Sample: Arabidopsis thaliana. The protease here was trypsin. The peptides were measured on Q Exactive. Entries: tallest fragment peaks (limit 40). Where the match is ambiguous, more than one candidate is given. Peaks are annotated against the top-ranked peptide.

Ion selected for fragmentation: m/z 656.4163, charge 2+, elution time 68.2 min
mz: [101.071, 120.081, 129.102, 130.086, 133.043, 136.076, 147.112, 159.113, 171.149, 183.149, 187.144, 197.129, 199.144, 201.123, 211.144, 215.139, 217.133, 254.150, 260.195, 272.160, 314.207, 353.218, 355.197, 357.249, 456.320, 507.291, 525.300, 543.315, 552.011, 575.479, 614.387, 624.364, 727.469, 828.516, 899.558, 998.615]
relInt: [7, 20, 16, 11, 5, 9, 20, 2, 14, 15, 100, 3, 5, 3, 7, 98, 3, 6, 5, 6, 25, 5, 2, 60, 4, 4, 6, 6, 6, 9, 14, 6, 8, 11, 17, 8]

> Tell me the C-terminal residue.
Lysine [K].

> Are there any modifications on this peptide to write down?
The answer is no.

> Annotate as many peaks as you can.
147.11 y1; 260.20 y2; 357.25 y3; 456.32 y4; 614.39 y6; 727.47 y7; 828.52 y8; 899.56 y9; 998.62 y10; 215.14 b2; 314.21 b3; 129.10 y1-H2O; 130.09 y1-NH3; 197.13 b2-H2O; 187.14 a2; 171.15 internal-VV-CO; 183.15 internal-PI-CO; 199.14 internal-VV; 201.12 internal-TV; 211.14 internal-PI; 254.15 internal-VAT-H2O; 272.16 internal-VAT; 355.20 internal-GTVP

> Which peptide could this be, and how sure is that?
1. TLVVATIGTVPIK (confidence 99%)

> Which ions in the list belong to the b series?
b2 and b3.

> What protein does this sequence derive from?
CASP-like protein 1B2 (At4g20390, Q9SUP0), residues 45 to 57 (shared; other genes: 1).